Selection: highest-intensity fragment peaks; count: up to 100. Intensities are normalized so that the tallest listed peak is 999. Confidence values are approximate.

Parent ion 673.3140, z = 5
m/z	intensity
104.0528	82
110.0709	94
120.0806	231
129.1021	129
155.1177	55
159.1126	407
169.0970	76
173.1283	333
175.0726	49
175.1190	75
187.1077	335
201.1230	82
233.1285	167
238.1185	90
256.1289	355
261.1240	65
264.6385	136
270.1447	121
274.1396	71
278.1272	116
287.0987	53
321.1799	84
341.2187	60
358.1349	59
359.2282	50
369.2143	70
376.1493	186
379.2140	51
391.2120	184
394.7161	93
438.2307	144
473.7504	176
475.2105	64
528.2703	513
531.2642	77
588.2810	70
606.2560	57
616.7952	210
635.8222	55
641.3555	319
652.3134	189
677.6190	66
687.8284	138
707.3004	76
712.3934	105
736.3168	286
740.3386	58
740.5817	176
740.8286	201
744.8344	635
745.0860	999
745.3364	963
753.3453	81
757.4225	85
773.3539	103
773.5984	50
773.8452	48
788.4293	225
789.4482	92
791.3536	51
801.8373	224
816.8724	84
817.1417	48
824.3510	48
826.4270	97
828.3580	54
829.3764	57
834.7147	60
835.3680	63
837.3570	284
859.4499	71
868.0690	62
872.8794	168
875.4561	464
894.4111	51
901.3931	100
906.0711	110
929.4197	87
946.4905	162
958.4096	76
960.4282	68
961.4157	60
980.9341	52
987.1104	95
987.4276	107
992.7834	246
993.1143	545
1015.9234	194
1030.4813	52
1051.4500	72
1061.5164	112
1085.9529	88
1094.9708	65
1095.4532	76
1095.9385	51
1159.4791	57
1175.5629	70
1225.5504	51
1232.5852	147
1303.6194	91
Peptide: VSSLPYDVMNHREAEEMAAGNDASFLHICR - 0.99
Elemental formula: C142H220N42O47S3
Calculated monoisotopic mass: 3361.5278 Da
Share of listed intensity explained: 63%
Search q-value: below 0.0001
Organism: Akkermansia muciniphila
Measured neutral mass: 3361.534 Da
Order not shown by the fragments: V1-S2, D7-V8, M9-E16
Fragment assignments:
175.1190	y1
278.1272	y2
391.2120	y3
528.2703	y4
264.6385	y4++
641.3555	y5
321.1799	y5++
788.4293	y6
394.7161	y6++
875.4561	y7
438.2307	y7++
946.4905	y8
473.7504	y8++
1061.5164	y9
531.2642	y9++
1175.5629	y10
588.2810	y10++
1232.5852	y11
616.7952	y11++
1303.6194	y12
652.3134	y12++
687.8284	y13++
753.3453	y14++
834.7147	y22+++
906.0711	y24+++
960.4282	y25+++
992.7834	y26+++
187.1077	b2
274.1396	b3
929.4197	b16++
744.8344	y14-NH3++
169.0970	b2-H2O
256.1289	b3-H2O
369.2143	b4-H2O
159.1126	a2
173.1283	int(SL-CO)
175.0726	int(SS)
201.1230	int(SL)
233.1285	int(PY-CO)
261.1240	int(PY)
287.0987	int(GND)
358.1349	int(AGND)
376.1493	int(PYD)
606.2560	int(PYDVM)
104.0528	imm M
110.0709	imm H
120.0806	imm F
745.3364	y14-NH3++ isotope
993.1143	y26+++ isotope

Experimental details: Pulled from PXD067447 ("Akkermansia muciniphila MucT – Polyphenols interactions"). The biological source of the sample is Akkermansia muciniphila ATCC BAA-835. The digest was prepared with trypsin. The mass spectrometer used was Orbitrap Exploris 480, with HCD as the fragmentation method.